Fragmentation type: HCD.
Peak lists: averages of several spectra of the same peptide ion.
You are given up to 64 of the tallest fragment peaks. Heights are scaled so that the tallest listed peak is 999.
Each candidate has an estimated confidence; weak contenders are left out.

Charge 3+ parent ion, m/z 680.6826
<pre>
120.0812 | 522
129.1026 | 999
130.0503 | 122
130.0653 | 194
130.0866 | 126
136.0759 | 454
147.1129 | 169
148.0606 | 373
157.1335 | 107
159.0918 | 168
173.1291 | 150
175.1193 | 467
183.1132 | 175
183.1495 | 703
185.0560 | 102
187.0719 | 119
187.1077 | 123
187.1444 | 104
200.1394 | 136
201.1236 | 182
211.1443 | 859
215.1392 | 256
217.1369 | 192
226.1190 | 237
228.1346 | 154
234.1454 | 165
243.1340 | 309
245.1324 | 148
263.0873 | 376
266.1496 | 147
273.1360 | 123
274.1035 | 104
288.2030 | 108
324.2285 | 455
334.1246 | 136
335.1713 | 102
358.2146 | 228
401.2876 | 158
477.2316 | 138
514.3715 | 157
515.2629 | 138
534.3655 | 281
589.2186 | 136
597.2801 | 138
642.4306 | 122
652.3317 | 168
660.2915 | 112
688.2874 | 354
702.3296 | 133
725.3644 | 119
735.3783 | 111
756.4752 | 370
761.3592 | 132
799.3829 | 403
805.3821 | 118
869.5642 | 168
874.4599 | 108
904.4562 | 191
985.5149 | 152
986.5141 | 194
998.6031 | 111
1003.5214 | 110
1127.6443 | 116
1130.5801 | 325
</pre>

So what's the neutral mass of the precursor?
2039.026 Da = 3 × (m/z − 1.00728).

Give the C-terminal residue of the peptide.
Arginine, i.e. R.

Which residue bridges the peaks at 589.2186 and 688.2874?
The gap equals 99.0688 and corresponds to valine (V), which has a residue mass of 99.0684.

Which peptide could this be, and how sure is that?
{"AGYHC(cam)VPQEEINQILLR": 0.99}

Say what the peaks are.
136.0759: immonium Y; 175.1193: y1; 288.2030: y2; 401.2876: y3; 514.3715: y4; 589.2186: b5; 642.4306: y5; 660.2915: a6; 688.2874: b6; 756.4752: y6; 869.5642: y7; 998.6031: y8; 1127.6443: y9

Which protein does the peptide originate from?
Siroheme synthase (cysG, P0AEA8), residues 272 to 288.

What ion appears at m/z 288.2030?
The peak at m/z 288.2030 belongs to y2, i.e. the last 2 residues (LR), charge 1+.